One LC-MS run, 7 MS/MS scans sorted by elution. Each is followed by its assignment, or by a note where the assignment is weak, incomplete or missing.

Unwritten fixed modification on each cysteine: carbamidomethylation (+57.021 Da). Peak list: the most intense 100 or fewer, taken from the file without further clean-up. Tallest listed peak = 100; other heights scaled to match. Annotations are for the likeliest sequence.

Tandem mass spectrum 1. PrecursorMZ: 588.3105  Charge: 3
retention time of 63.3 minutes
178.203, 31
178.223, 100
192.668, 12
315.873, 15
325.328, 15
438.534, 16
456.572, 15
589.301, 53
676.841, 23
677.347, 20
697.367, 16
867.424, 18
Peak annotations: 867.424 y(7) | 676.841 y(12) 2+ | 677.347 y(12) 2+ isotope
Sequence: LPTVPLSGMYNK(+114.04)SGGK, 50% or LPTVPLSGMYNKSGGK(+114.04), 5%
Neutral mass: 1761.910 Da

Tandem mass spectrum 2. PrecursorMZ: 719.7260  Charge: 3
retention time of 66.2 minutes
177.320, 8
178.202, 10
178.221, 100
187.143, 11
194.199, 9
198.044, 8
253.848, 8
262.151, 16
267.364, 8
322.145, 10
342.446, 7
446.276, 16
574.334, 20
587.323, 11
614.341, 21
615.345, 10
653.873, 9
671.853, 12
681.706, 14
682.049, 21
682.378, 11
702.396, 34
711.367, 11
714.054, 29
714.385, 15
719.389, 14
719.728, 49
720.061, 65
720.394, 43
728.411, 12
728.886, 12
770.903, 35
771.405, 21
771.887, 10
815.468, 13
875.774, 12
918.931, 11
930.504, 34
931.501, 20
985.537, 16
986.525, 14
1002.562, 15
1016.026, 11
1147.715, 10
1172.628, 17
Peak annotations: 446.276 y(4) | 574.334 y(5) +Q | 702.396 y(6) +Q | 815.468 y(7) +L | 930.504 y(8) +D | 1172.628 y(9) +K(+114.04) | 985.537 b(8) | 614.341 b(9) 2+ +K(+114.04) | 671.853 b(10) 2+ +D | 714.054 precursor-NH3 3+ | 719.728 precursor 3+ | 714.385 precursor-NH3 3+ isotope | 720.061 precursor 3+ isotope | 720.394 precursor 3+ 2nd isotope | 931.501 y(8) isotope
Sequence: KTERDELLK(+114.04)DLQQSIAR, 85%
Chemical formula: C90H157N29O32; Precursor mass error: +0.6 ppm; Neutral mass: 2156.156 Da

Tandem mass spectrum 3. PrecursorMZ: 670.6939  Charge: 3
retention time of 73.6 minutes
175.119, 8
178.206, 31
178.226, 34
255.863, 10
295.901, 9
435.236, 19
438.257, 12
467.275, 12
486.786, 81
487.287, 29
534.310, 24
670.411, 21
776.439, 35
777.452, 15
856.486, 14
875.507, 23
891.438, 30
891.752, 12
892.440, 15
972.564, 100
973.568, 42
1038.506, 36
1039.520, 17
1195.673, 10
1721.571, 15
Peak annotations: 175.119 y(1) +R | 435.236 y(3) +PY | 534.310 y(4) +V | 776.439 y(5) +K(+114.04) | 875.507 y(6) +V | 438.257 y(6) 2+ | 972.564 y(7) +P | 486.786 y(7) 2+ | 891.438 b(9) | 1038.506 b(10) +F | 487.287 y(7) 2+ isotope | 892.440 b(9) isotope | 973.568 y(7) isotope
Sequence: KFGEAIGMGFPVK(+114.04)VPYR, 90%
Chemical formula: C94H144N24O23S; Precursor mass error: +2.1 ppm; Neutral mass: 2009.060 Da

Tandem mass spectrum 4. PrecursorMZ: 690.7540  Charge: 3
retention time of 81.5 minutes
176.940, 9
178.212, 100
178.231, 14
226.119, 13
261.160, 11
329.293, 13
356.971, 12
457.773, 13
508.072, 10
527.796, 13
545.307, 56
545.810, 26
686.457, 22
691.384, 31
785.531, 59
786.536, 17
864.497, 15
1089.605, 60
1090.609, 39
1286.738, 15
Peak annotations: 864.497 y(6) | 1089.605 y(8) +PQ | 545.307 y(8) 2+ | 686.457 b(6) | 785.531 b(7) +V | 226.119 PQ internal | 261.160 IF internal | 545.810 y(8) 2+ isotope | 786.536 b(7) isotope | 1090.609 y(8) isotope
Sequence: KAIIIFVPVPQLK(+114.04)SFQK, 45% or KAIIIFVPVPQLKSFQK(+114.04), 45%
Neutral mass: 2069.240 Da

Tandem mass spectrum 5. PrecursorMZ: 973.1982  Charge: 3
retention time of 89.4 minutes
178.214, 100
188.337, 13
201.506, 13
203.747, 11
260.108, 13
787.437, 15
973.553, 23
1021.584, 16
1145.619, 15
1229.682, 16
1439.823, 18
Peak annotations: 787.437 y(7) | 1229.682 y(10) +VK(+114.04)T | 1439.823 y(12) +PI
Sequence: VPAGNWVLIEGVDQPIVK(+114.04)TATITEPR, 60%
Neutral mass: 2916.573 Da

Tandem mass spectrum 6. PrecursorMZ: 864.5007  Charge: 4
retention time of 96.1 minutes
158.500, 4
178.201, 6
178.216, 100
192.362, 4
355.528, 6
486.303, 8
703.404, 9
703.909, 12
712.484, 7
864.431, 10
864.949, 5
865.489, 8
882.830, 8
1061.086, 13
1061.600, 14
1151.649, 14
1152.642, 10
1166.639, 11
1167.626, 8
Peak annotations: 486.303 y(3) +PK(+114.04)K | 712.484 y(5) +LL | 1061.086 b(20) 2+ | 1166.639 b(22) 2+ +PN
Sequence: NDEELNKLLGRVTIAQGGVLPNIQAVLLPK(+114.04)K, 50% or NDEELNKLLGRVTIAQGGVLPNIQAVLLPKK(+114.04), 10%
Neutral mass: 3453.974 Da

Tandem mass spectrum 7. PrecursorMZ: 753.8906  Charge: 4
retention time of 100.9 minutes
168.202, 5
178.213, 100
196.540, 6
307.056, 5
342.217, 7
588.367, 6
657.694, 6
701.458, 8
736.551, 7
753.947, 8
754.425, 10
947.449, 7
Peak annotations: 588.367 y(6) | 701.458 y(7) +L
Sequence: DIQENDEEAVQVK(+114.04)EQSILELGSLLAK, 55%
Neutral mass: 3011.533 Da

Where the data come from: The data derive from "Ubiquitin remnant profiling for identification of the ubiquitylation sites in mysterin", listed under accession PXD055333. The analysed material came from Homo sapiens. Sample details: strain: HEK293T; material: cells; genotype: mysterin RING finger and ATPase mutant (H4014N/K2426A/K2775A) overexpression; extract: K-ε-GG ubiquitin remnant peptide enrichment. The proteins were cleaved with trypsin. How were the spectra acquired? On Orbitrap Fusion Lumos, using HCD.